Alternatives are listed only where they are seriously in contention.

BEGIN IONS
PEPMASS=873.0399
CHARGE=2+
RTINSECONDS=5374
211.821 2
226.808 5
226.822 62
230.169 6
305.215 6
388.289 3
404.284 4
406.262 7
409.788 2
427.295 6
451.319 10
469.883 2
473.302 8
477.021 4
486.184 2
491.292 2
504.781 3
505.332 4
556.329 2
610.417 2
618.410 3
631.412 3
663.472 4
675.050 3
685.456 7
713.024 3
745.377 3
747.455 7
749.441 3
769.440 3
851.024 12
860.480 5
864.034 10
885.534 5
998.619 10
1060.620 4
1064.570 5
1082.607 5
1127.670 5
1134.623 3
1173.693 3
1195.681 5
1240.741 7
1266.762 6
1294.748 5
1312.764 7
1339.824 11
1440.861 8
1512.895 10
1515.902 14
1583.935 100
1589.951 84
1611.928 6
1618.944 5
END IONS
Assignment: (+304.21)-TVLEIAELVK(+304.21) with a sodium ion in place of a proton (+21.982 Da) (unlocalised)
Match confidence: 0.90
Organism: Bdellovibrio bacteriovorus; Observed mass: 1744.065 Da
Fragment matches: {"intact tag": 305.215, "b1": 406.262, "y1": 451.319, "y6-NH3(2+)": 491.292, "b2": 505.332, "b3": 618.410, "y3": 663.472, "b4": 747.455, "prec-H2O(2+)": 864.034, "y5": 885.534, "y6": 998.619, "b7": 1082.607, "y7": 1127.670, "b8": 1195.681, "y8": 1240.741, "a9": 1266.762, "b9": 1294.748, "y9": 1339.824}

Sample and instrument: The sample was digested using trypsin. The experiment used Orbitrap Fusion Lumos as its mass spectrometer.